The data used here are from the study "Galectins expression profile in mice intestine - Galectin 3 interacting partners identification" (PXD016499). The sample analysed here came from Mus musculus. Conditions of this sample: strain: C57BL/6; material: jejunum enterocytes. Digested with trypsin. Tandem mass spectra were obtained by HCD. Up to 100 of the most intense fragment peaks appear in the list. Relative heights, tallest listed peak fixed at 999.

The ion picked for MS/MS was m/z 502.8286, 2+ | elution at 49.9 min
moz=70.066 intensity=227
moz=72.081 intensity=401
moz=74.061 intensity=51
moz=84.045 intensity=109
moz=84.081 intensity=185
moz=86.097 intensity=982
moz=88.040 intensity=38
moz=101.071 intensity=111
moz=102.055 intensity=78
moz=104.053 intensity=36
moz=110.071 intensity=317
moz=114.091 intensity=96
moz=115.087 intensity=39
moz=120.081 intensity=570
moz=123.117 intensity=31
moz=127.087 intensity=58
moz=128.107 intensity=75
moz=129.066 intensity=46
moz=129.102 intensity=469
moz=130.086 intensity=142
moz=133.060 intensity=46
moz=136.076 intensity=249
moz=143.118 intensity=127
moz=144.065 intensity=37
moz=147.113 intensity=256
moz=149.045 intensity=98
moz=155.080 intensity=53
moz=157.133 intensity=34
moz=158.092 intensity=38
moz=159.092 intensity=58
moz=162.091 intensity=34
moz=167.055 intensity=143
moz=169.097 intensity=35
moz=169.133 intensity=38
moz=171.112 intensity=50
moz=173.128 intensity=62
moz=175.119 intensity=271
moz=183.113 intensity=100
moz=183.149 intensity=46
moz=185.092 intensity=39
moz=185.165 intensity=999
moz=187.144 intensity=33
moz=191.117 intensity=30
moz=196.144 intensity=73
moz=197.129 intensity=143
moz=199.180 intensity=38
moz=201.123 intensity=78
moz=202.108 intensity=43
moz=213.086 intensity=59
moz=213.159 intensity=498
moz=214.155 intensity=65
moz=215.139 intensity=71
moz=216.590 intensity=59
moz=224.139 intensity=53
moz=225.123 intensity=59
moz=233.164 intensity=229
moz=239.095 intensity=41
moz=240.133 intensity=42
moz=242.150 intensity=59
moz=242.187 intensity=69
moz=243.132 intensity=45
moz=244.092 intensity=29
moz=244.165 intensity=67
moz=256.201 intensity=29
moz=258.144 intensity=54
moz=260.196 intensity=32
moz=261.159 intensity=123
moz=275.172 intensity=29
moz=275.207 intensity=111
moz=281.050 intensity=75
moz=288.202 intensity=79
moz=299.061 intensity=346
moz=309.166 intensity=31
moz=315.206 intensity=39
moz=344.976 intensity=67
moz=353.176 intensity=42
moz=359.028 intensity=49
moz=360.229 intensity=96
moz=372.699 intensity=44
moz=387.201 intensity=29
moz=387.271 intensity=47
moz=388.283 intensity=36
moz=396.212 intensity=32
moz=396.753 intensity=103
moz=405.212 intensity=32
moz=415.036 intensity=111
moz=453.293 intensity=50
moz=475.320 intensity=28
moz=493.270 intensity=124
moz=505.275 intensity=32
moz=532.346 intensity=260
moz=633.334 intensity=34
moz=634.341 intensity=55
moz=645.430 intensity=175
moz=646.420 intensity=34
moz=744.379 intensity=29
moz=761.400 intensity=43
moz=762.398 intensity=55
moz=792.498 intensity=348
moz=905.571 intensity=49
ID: VLFLGSLKK, 99%
PTMs: none | Molecular formula: C49H85N11O11 | Theoretical neutral mass: 1003.6430 Da | Precursor mass error: -0.4 ppm | Share of listed intensity explained: 57% | Bond coverage: 7 of 8 | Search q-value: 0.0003 | Protein: Coronin-2A (Coro2a, Q8C0P5) | Residues: 228-236 | Species: Mus musculus | Order not fixed by the main ion series: S6-L7
Interpreted peaks: imm(V) at 72.081; imm(K-NH3) at 84.081; imm(L/I) at 86.097; imm(F) at 120.081; y1-H2O at 129.102; y1-NH3 at 130.086; int. LG-CO at 143.118; y1 at 147.113; int. LG at 171.112; int. SL-CO at 173.128; int. SL-H2O at 183.113; a2 at 185.165; int. SL at 201.123; b2 at 213.159; int. LF-CO at 233.164; int. LGS-H2O at 240.133; int. LK at 242.187; int. LGS at 258.144; int. LF at 261.159; y2 at 275.207; b3 at 360.229; y7++ at 396.753; int. FLGS at 405.212; y8++ at 453.293; y4 at 475.320; y5 at 532.346; y6 at 645.430; y7 at 792.498; y8 at 905.571